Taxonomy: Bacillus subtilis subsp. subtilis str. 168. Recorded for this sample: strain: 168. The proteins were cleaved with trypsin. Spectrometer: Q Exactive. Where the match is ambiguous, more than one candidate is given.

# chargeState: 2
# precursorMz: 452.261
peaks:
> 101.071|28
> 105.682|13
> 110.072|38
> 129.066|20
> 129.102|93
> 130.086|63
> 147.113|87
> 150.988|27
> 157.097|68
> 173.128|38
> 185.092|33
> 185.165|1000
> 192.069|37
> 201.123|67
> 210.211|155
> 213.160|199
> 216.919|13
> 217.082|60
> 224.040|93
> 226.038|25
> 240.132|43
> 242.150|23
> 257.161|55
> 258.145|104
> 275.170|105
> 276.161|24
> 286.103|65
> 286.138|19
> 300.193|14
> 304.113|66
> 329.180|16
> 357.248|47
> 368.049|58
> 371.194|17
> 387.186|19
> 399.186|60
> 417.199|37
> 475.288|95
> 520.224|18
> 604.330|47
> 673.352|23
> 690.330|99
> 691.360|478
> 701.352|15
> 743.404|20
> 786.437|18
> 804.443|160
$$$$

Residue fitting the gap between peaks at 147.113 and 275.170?
They sit 128.057 apart, and that matches glutamine (Q) (residue mass 128.059).

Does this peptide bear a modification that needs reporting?
No modification to report.

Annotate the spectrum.
101.071 = immonium Q | 129.102 = y1-H2O | 130.086 = y1-NH3 | 147.113 = y1 | 173.128 = LS-CO internal | 185.165 = a2 | 201.123 = LS internal | 213.160 = b2 | 217.082 = SE internal | 242.150 = LQ internal | 257.161 = y2-H2O | 258.145 = y2-NH3 | 275.170 = y2 | 286.103 = SES-H2O internal | 300.193 = b3 | 304.113 = SES internal | 329.180 = SLQ internal | 417.199 = LSES internal | 475.288 = y4 | 604.330 = y5 | 673.352 = y6-H2O | 691.360 = y6 | 786.437 = y7-H2O | 804.443 = y7

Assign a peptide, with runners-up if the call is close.
1. VLSESLQK, probability 99%

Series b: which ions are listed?
b2 and b3.